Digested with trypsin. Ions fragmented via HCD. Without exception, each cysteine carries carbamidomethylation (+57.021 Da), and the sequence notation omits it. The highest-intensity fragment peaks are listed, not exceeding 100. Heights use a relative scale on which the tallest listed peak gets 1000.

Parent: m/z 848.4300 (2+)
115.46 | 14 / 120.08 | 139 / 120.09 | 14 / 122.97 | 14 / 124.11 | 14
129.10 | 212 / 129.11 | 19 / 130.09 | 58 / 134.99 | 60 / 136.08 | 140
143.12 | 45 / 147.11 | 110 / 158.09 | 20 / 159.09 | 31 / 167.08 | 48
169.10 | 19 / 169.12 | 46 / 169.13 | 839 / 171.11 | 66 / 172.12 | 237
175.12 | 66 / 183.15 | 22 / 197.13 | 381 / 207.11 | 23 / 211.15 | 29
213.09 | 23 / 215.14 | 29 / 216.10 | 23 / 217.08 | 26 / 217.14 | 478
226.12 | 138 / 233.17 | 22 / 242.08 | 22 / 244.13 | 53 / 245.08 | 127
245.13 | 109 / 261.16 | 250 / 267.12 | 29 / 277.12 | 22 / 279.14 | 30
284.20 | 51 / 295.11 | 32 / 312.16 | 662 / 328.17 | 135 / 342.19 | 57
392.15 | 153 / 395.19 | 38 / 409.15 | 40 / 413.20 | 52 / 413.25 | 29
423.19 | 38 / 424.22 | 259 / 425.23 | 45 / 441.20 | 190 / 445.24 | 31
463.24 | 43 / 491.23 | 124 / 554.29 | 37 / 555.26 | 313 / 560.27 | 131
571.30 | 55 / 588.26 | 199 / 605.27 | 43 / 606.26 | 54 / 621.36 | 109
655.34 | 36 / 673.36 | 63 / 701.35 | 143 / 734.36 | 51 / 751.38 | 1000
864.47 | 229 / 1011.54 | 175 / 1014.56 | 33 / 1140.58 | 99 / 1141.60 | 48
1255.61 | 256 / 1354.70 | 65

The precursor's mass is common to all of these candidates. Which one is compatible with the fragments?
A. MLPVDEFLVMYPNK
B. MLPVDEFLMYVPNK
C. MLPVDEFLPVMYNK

C fits best. Matched b and y fragment ions: 10 for A, 10 for B and 12 for C.

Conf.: 99%
Annotated peaks: [(147.11, "y1"), (261.16, "y2"), (424.22, "y3"), (555.26, "y4"), (751.38, "y6"), (864.47, "y7"), (1011.54, "y8"), (1140.58, "y9"), (1255.61, "y10"), (245.13, "b2"), (342.19, "b3"), (1141.60, "b10"), (129.10, "y1-H2O"), (130.09, "y1-NH3"), (244.13, "y2-NH3"), (734.36, "y6-NH3"), (217.14, "a2"), (169.13, "int. PV-CO"), (183.15, "int. LP-CO"), (197.13, "int. PV"), (211.15, "int. LP"), (217.08, "int. DE-CO"), (245.08, "int. DE"), (267.12, "int. MY-CO"), (277.12, "int. EF"), (295.11, "int. MY"), (312.16, "int. PVD"), (328.17, "int. PVM"), (392.15, "int. DEF"), (409.15, "int. MYN"), (441.20, "int. PVDE"), (491.23, "int. PVMY"), (588.26, "int. PVDEF"), (605.27, "int. PVMYN"), (701.35, "int. PVDEFL"), (120.08, "F immonium"), (136.08, "Y immonium")]